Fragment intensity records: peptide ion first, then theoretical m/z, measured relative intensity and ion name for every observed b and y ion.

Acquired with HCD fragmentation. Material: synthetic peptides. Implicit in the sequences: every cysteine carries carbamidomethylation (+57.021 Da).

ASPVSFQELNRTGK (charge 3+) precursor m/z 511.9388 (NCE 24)
(147.113 1) y1
(159.076 13) b2
(204.134 1) y2
(288.167 1) y5 2+
(305.182 1) y3
(344.709 1) y6 2+
(355.198 1) b4
(461.283 1) y4
(473.259 1) y8 2+
(546.793 4) y9 2+
(575.326 2) y5
(590.309 40) y10 2+
(615.317 1) b11 2+
(639.844 19) y11 2+
(688.370 100) y12 2+
(731.886 3) y13 2+
(817.453 2) y7
(945.511 1) y8
(1092.580 1) y9
(1179.612 1) y10

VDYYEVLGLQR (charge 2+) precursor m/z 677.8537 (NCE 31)
(175.119 12) y1
(215.103 26) b2
(303.178 10) y2
(378.166 32) b3
(416.262 9) y3
(473.283 86) y4
(541.229 3) b4
(586.367 75) y5
(670.272 14) b5
(685.436 66) y6
(769.340 5) b6
(814.478 100) y7
(977.541 70) y8
(1140.605 25) y9
(1255.632 18) y10

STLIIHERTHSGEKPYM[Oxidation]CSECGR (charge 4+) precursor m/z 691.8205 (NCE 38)
(175.119 27) y1
(189.087 100) b2
(302.171 66) b3
(392.171 44) y3
(415.255 34) b4
(521.214 22) y4
(588.218 59) y9 2+
(608.246 69) y5
(652.265 25) y10 2+
(700.628 19) y17 3+
(746.314 83) y18 3+
(768.276 99) y6
(784.009 62) y19 3+
(821.704 26) y20 3+
(859.398 30) y21 3+
(915.312 33) y7
(1078.375 21) y8
(1175.428 43) y9

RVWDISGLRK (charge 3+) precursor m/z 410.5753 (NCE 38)
(147.113 3) y1
(208.653 1) y3 2+
(221.632 1) b3 2+
(237.163 3) y4 2+
(256.177 12) b2
(279.145 1) b4 2+
(280.679 4) y5 2+
(303.214 3) y2
(379.203 1) b6 2+
(416.298 3) y3
(442.256 11) b3
(473.319 22) y4
(557.283 100) b4
(560.352 46) y5
(670.367 2) b5
(673.436 3) y6
(757.399 1) b6
(788.462 1) y7
(814.421 1) b7

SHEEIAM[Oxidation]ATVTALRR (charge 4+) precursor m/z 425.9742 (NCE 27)
(175.119 19) y1
(225.098 11) b2
(298.637 1) b5 2+
(308.698 3) y5 2+
(334.156 3) b6 2+
(345.531 6) y9 3+
(354.141 6) b3
(358.232 10) y6 2+
(369.210 5) y10 3+
(407.674 4) b7 2+
(408.756 33) y7 2+
(444.275 100) y8 2+
(483.183 35) b4
(517.792 48) y9 2+
(553.311 11) y10 2+
(596.267 28) b5
(667.305 21) b6

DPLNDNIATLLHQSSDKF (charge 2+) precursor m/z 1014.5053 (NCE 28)
(213.087 12) b2
(294.181 13) y2
(326.171 12) b3
(409.208 3) y3
(440.214 20) b4
(496.240 6) y4
(555.241 16) b5
(583.272 15) y5
(669.284 16) b6
(711.331 17) y6
(782.368 27) b7
(794.902 2) y14 2+
(810.405 2) b15 2+
(848.390 36) y7
(851.923 19) y15 2+
(853.405 11) b8
(867.918 3) b16 2+
(908.465 13) y16 2+
(931.966 11) b17 2+
(954.453 6) b9
(956.992 100) y17 2+
(961.474 23) y8
(1067.537 6) b10
(1074.558 14) y9
(1175.605 22) y10
(1180.621 7) b11
(1246.643 46) y11
(1317.680 7) b12
(1359.727 8) y12
(1445.738 6) b13
(1473.770 10) y13
(1532.770 2) b14
(1588.797 9) y14
(1702.839 8) y15
(1734.829 3) b16
(1815.924 1) y16

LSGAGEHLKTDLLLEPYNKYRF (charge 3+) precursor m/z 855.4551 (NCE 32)
(166.086 4) y1
(201.123 10) b2
(243.129 4) y3 2+
(329.182 3) b4
(485.251 9) y3
(494.256 43) y7 2+
(555.283 10) b11 2+
(611.825 14) b12 2+
(652.305 8) b7
(668.367 14) b13 2+
(724.909 9) b14 2+
(727.389 11) y5
(765.389 8) b8
(789.430 4) b15 2+
(890.452 8) y6
(900.488 4) y14 2+
(987.505 100) y7
(1109.559 8) b11
(1116.547 33) y8
(1222.643 11) b12
(1229.631 26) y9
(1335.727 9) b13
(1342.715 5) y10
(1448.811 4) b14
(1577.853 5) b15

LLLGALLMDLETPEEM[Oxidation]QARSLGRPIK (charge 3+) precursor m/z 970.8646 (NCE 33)
(227.175 73) b2
(468.318 54) b5
(581.402 36) b6
(814.433 21) y14 2+
(864.957 40) y15 2+
(929.478 28) y16 2+
(986.020 49) y17 2+
(1043.533 62) y18 2+
(1109.054 100) y19 2+
(1165.596 61) y20 2+
(1222.138 37) y21 2+

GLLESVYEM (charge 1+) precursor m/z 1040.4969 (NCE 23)
(171.113 1) b2
(279.101 5) y2
(284.197 6) b3
(413.239 19) b4
(442.164 13) y3
(500.271 19) b5
(541.233 9) y4
(599.340 100) b6
(628.265 18) y5
(757.307 13) y6
(762.403 70) b7
(870.391 11) y7
(891.446 67) b8

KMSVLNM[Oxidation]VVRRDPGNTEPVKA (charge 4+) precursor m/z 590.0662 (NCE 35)
(159.113 10) y3 2+
(218.150 100) y2
(260.143 12) b2
(317.218 6) y3
(347.175 2) b3
(414.271 16) y4
(446.243 6) b4
(447.241 2) y12 3+
(460.241 2) b8 2+
(482.595 12) b12 3+
(571.968 3) b15 3+
(600.312 8) y16 3+
(605.650 8) b16 3+
(644.361 3) y6
(648.664 41) b17 3+
(673.370 6) b6
(681.015 18) b18 3+
(700.041 19) y19 3+
(714.038 9) b19 3+
(723.389 10) b12 2+
(743.721 11) y20 3+
(820.406 8) b7
(842.944 22) y15 2+
(899.965 4) y16 2+
(912.479 11) y9
(972.493 16) b17 2+

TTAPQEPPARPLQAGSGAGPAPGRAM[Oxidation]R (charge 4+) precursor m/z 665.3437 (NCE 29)
(203.103 8) b2
(274.140 2) b3
(352.187 1) y6 2+
(371.193 1) b4
(393.191 1) y3
(436.232 1) y8 2+
(464.743 1) y9 2+
(499.251 1) b5
(500.261 1) y10 2+
(525.272 1) b10 2+
(528.772 1) y11 2+
(537.279 1) y17 3+
(572.288 1) y12 2+
(589.313 1) y18 3+
(600.799 2) y13 2+
(606.314 1) y5
(612.992 1) y19 3+
(628.294 4) b6
(636.317 2) y14 2+
(645.343 5) y20 3+
(677.694 100) y21 3+
(694.370 1) b13 2+
(720.708 22) y22 3+
(758.399 2) b15 2+
(763.394 10) y23 3+
(774.404 10) y7
(795.745 48) y24 3+
(805.415 1) y17 2+
(819.424 13) y25 3+
(853.107 1) y26 3+

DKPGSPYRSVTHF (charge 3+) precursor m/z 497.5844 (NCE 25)
(166.086 2) y1
(244.129 10) b2
(303.145 2) y2
(341.182 1) b3
(404.193 1) y3
(503.759 1) y8 2+
(547.275 1) y9 2+
(575.786 4) y10 2+
(590.293 1) y5
(594.804 1) b11 2+
(624.312 100) y11 2+
(663.333 2) b12 2+
(1006.510 1) y8
(1093.542 1) y9
(1150.564 1) y10

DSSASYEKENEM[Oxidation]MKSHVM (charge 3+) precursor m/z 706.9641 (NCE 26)
(150.058 13) y1
(203.066 23) b2
(249.127 21) y2
(290.098 10) b3
(361.135 8) b4
(386.186 4) y3
(440.198 8) y7 2+
(448.167 8) b5
(473.218 6) y4
(504.719 3) y8 2+
(561.741 7) y9 2+
(601.313 8) y5
(620.752 5) b11 2+
(626.262 3) y10 2+
(690.309 16) y11 2+
(732.353 8) y6
(754.831 22) y12 2+
(836.362 45) y13 2+
(879.389 7) y7
(879.878 100) y14 2+
(915.397 43) y15 2+
(935.883 54) b16 2+
(958.913 40) y16 2+
(985.417 11) b17 2+
(997.411 4) b9
(1008.431 3) y8